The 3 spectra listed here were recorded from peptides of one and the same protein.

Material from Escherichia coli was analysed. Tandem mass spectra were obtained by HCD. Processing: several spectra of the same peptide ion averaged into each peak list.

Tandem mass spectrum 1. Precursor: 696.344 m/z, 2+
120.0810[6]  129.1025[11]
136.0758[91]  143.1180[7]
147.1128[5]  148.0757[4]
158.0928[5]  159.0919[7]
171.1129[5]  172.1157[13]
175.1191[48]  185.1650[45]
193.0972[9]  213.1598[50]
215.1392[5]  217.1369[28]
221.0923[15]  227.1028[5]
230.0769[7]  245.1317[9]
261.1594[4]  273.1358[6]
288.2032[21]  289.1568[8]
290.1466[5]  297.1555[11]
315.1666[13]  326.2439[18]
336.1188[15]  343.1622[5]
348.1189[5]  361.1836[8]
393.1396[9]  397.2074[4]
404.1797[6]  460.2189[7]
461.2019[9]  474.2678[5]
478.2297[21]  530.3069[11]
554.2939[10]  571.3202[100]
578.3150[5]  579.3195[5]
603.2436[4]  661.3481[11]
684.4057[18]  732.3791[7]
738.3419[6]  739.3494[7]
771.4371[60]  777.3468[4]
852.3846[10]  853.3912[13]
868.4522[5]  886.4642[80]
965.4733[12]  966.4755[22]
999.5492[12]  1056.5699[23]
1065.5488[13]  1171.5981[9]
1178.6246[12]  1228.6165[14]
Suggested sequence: YGDGLDSLPLADR
Reliability: very high
Annotation: 136.08 (immonium Y) | 143.12 (int GL-CO) | 158.09 (y1-NH3) | 171.11 (int GL) | 175.12 (y1) | 193.10 (a2) | 221.09 (b2) | 230.08 (int GDG) | 290.15 (y2) | 336.12 (b3) | 343.16 (int GDGL) | 361.18 (y3) | 393.14 (b4) | 397.21 (int PLAD) | 474.27 (y4) | 554.29 (y5-NH3) | 571.32 (y5) | 603.24 (b6-H2O) | 684.41 (y6) | 771.44 (y7) | 868.45 (y8-H2O) | 886.46 (y8) | 999.55 (y9) | 1056.57 (y10) | 1171.60 (y11) | 1228.62 (y12)

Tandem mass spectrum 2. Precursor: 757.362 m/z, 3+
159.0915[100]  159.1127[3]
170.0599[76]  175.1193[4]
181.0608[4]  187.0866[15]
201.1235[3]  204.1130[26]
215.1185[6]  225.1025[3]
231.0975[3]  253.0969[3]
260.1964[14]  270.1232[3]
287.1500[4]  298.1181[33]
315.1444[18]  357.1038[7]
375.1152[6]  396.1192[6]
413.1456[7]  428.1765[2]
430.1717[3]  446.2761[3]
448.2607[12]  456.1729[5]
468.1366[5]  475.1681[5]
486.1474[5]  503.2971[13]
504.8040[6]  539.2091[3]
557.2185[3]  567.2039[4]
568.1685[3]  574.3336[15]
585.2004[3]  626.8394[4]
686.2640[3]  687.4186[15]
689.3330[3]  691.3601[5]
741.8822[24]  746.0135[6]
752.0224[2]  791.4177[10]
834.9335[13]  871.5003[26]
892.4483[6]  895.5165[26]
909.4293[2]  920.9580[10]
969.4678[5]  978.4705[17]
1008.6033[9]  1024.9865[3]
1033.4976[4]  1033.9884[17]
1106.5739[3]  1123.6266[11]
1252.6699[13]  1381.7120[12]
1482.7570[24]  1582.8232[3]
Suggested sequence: WQDGN(+0.98)SVTEEDIHALAGWLK
Reliability: very high
Annotation: 159.09 (immonium W) | 201.12 (int VT) | 231.10 (int TE) | 260.20 (y2) | 287.15 (a2) | 298.12 (b2-NH3) | 315.14 (b2) | 375.12 (int DGN(+0.98)S) | 413.15 (b3-NH3) | 430.17 (b3) | 446.28 (y3) | 448.26 (y8++) | 475.17 (int TEED) | 503.30 (y4) | 504.80 (y9++) | 574.33 (y5) | 626.84 (y11++) | 687.42 (y6) | 691.36 (y12++) | 741.88 (y13++) | 791.42 (y14++) | 834.93 (y15++) | 892.45 (y16++) | 895.52 (y8) | 920.96 (y17++) | 969.47 (y18-H2O++) | 978.47 (y18++) | 1008.60 (y9) | 1033.50 (y19-H2O++) | 1033.99 (y19-NH3++) | 1123.63 (y10) | 1252.67 (y11) | 1381.71 (y12) | 1482.76 (y13)

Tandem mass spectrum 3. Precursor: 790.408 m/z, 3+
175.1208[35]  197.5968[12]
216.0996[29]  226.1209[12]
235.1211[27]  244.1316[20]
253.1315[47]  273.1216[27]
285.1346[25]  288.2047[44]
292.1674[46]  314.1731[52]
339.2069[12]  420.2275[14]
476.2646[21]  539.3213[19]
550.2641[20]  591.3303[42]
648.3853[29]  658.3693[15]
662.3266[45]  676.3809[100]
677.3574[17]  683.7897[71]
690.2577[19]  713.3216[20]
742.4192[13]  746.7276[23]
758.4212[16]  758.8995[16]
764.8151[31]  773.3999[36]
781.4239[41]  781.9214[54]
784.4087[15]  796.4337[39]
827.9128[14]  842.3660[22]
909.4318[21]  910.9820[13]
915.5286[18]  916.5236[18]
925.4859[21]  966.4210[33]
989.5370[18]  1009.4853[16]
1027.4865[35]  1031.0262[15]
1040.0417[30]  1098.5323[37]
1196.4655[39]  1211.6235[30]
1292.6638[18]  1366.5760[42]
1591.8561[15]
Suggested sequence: YKQEQTPLAVIAGKEYGSGSSR
Reliability: very high
Annotation: 175.12 (y1) | 292.17 (b2) | 420.23 (b3) | 550.26 (y6) | 713.32 (y7) | 784.41 (precursor-H2O+++) | 796.43 (y16++) | 842.37 (y8) | 910.98 (y18++) | 1009.49 (y10-H2O) | 1027.49 (y10) | 1031.03 (y20-NH3++) | 1098.53 (y11) | 1211.62 (y12) | 1292.66 (y13-H2O) | 1591.86 (y16)

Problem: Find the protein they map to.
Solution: Aconitate hydratase A (acnA, P25516).

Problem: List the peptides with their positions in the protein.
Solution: WQDGNSVTEEDIHALAGWLK (52-71), YGDGLDSLPLADR (288-300), YKQEQTPLAVIAGKEYGSGSSR (757-778).

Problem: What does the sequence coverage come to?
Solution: 6% of the sequence (55 out of 891 residues).